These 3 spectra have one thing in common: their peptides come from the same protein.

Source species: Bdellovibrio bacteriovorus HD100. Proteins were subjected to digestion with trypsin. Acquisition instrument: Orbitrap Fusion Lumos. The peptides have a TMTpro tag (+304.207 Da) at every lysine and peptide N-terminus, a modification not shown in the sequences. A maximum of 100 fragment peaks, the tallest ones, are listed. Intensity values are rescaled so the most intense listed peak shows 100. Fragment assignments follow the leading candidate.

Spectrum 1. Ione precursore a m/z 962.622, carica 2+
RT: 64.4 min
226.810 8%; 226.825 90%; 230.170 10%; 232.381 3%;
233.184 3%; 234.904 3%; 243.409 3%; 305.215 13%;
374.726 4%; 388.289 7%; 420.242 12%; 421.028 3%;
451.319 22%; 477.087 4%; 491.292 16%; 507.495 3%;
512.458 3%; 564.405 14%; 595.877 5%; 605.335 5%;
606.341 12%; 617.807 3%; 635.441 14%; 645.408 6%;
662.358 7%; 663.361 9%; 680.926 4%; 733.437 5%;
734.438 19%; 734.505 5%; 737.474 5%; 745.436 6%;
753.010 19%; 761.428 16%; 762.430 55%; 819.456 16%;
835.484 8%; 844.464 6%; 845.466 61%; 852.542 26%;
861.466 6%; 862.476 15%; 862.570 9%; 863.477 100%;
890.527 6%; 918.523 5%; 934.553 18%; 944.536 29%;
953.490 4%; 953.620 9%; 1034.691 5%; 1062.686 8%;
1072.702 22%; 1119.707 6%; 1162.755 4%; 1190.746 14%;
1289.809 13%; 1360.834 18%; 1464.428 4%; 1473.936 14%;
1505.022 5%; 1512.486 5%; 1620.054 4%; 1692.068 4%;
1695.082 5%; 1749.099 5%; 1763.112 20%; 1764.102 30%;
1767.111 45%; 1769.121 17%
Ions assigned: 451.319 (y1 +K); 564.405 (y2 +L); 635.441 (y3 +A); 734.505 (y4 +V); 862.570 (y6 +GA); 1072.702 (y8 +PL); 1505.022 (y9 +K); 753.010 (y9^2+); 420.242 (b1 +D); 852.542 (b2 +K); 1062.686 (b4 +PL); 1119.707 (b5 +G); 1190.746 (b6 +A); 595.877 (b6^2+); 1289.809 (b7 +V); 645.408 (b7^2+); 1360.834 (b8 +A); 680.926 (b8^2+); 1473.936 (b9 +L); 737.474 (b9^2+); 1034.691 (a4); 953.620 (precursor-18^2+); 305.215 (cleaved tag)
Proposed sequence: DKPLGAVALK - 99%

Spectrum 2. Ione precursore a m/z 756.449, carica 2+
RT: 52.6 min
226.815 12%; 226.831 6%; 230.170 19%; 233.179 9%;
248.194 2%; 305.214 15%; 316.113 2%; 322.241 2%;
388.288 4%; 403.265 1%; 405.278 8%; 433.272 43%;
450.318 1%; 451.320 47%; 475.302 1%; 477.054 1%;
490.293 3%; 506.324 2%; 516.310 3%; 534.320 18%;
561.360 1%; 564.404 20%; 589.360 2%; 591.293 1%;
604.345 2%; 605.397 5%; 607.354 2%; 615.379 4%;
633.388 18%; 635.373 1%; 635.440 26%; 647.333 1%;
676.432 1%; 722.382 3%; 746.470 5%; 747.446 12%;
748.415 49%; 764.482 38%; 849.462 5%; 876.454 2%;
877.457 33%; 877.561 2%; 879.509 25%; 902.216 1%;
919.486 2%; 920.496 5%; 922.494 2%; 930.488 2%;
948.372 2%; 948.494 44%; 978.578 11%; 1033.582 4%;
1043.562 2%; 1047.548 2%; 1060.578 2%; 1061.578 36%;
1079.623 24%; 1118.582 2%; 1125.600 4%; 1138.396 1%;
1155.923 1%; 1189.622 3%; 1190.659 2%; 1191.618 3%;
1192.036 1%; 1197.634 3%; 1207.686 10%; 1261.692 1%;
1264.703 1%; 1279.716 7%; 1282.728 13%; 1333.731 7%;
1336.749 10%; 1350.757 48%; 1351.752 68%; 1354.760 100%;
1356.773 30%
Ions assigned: 451.320 (y1 +K); 564.404 (y2 +L); 635.440 (y3 +A); 764.482 (y4 +E); 879.509 (y5 +D); 978.578 (y6 +V); 1079.623 (y7 +T); 433.272 (b1 +Q); 534.320 (b2 +T); 633.388 (b3 +V); 748.415 (b4 +D); 877.457 (b5 +E); 948.494 (b6 +A); 1061.578 (b7 +L); 746.470 (y4-18); 516.310 (b2-18); 615.379 (b3-18); 930.488 (b6-18); 1043.562 (b7-18); 405.278 (a1); 506.324 (a2); 605.397 (a3); 849.462 (a5); 920.496 (a6); 1033.582 (a7); 747.446 (precursor-18^2+); 316.113 (internal-DEA); 305.214 (cleaved tag)
Proposed sequence: QTVDEALK - 99%

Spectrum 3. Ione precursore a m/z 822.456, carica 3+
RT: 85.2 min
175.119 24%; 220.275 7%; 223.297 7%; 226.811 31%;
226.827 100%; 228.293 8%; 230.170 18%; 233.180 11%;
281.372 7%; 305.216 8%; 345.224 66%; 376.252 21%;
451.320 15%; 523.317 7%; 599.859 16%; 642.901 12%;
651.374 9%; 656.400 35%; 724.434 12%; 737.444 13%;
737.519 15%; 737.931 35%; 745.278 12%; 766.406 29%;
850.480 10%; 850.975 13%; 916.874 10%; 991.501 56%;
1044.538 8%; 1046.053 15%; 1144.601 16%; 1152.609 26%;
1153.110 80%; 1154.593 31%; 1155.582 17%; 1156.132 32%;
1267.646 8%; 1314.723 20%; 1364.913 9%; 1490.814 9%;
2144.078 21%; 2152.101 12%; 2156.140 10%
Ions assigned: 175.119 (y1 +R); 345.224 (y3 +AV); 991.501 (y8); 1267.646 (y10 +LY); 850.480 (y11^2+ +K); 376.252 (b1 +A); 523.317 (b2 +F); 651.374 (b3 +Q); 766.406 (b4 +D); 599.859 (b5^2+ +K); 656.400 (b6^2+ +L); 737.931 (b7^2+ +Y); 305.216 (cleaved tag); 850.975 (y11^2+ isotope)
Proposed sequence: AFQDKLYPFTWDAVR - 99%

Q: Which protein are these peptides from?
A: Maltose/maltodextrin-binding periplasmic protein (malE, P0AEX9, Escherichia coli).

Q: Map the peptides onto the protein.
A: AFQDKLYPFTWDAVR (110-124), DKPLGAVALK (322-331), QTVDEALK (381-388).

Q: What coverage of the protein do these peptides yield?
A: 8%, that is 33 of 396 residues.